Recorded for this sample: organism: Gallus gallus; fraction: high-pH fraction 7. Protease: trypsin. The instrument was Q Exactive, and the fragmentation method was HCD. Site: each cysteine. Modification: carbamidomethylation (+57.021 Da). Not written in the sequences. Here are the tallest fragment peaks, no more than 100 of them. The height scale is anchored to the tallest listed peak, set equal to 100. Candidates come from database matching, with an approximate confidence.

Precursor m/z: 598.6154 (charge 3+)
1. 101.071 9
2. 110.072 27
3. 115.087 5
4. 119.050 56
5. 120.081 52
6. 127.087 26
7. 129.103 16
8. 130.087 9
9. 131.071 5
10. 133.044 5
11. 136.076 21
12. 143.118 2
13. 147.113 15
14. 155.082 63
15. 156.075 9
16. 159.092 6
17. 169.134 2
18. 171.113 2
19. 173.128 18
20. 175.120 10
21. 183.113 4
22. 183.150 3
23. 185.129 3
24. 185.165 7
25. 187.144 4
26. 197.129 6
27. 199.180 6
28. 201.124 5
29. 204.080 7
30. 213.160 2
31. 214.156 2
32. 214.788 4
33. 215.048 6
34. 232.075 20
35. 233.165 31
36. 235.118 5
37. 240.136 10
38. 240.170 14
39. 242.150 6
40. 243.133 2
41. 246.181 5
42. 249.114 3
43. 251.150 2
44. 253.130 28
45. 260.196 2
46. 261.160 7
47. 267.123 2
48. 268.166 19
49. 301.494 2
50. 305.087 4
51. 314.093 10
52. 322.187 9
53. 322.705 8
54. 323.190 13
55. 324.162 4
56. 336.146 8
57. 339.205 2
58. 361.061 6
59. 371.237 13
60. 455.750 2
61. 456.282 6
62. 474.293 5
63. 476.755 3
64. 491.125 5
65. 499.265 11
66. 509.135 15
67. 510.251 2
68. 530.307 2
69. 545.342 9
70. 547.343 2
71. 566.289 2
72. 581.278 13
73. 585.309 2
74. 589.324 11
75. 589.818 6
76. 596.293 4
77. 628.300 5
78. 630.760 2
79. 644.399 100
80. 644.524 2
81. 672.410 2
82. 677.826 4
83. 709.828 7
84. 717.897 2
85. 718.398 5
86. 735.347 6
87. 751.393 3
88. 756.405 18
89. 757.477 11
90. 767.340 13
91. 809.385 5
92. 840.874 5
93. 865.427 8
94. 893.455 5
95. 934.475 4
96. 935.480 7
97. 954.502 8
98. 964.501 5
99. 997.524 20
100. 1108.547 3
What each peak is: 110.072 (imm H); 120.081 (imm F); 129.103 (y1-H2O); 130.087 (y1-NH3); 136.076 (imm Y); 147.113 (y1); 233.165 (a2); 246.181 (y2); 261.160 (b2); 530.307 (y4); 596.293 (y10-CH4SO 2+); 628.300 (y10 2+); 677.826 (y11-CH4SO 2+); 709.828 (y11 2+); 735.347 (y12-CH4SO 2+); 756.405 (y6); 767.340 (y12 2+); 840.874 (y13 2+); 893.455 (y7); 1108.547 (y9)
Best hit: LFDYM(ox)NTHPEFHVK
Confidence in the match: confident
Calculated mass: 1792.8243 Da
Mass error: +0.0 ppm
Bond coverage: 10 of 13
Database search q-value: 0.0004
From protein: Alpha-mannosidase (MAN2A1, A0A8V0Y7C8)
Species: Gallus gallus